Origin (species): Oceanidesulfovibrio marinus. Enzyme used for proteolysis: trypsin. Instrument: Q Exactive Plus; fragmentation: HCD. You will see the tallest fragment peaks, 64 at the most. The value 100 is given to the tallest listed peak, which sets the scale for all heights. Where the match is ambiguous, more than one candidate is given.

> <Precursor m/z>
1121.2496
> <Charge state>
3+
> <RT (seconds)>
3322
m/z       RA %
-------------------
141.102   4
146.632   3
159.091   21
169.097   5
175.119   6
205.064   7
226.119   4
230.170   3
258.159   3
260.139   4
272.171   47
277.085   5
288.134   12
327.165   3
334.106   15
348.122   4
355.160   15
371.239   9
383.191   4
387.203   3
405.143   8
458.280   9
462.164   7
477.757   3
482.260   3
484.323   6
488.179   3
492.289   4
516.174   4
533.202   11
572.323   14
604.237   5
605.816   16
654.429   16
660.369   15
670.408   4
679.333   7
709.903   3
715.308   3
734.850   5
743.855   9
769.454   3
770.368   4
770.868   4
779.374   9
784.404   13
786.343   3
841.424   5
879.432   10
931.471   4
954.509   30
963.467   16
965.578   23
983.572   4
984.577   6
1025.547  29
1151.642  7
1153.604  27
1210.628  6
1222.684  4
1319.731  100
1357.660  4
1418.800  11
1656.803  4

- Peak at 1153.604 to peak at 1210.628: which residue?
  The separation is 57.024, consistent with glycine (G) at residue mass 57.021.

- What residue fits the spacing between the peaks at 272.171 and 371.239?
  A difference of 99.068 is observed; it matches valine (V), residue mass 99.068.

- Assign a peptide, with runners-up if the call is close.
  {"(+229.16)-IDNPDGLAQGM(+15.99)EAVTWVPAGEPVDAVLVPR": "confident, 99%"}

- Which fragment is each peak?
  175.119: y1, 272.171: y2, 371.239: y3, 484.323: y4, 654.429: y6, 769.454: y7, 965.578: y9, 1151.642: y11, 1222.684: y12, 1319.731: y13, 660.369: y13^2+, 1418.800: y14, 709.903: y14^2+, 458.280: b2, 572.323: b3, 784.404: b5, 841.424: b6, 954.509: b7, 1025.547: b8, 1153.604: b9, 1210.628: b10, 1357.660: b11, 1656.803: b14, 141.102: int PA-CO, 169.097: int PA, 205.064: int GM(+15.99), 226.119: int PAG, 260.139: int TW-CO, 277.085: int M(+15.99)E, 288.134: int TW, 334.106: int GM(+15.99)E, 348.122: int M(+15.99)EA, 355.160: int PAGE, 383.191: int PDGL, 387.203: int VTW, 405.143: int GM(+15.99)EA, 462.164: int QGM(+15.99)E, 482.260: int PVDAV, 159.091: imm. W, 230.170: intact tag

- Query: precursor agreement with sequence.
  We calculate m/z 1121.2482, so the error is +1.3 ppm.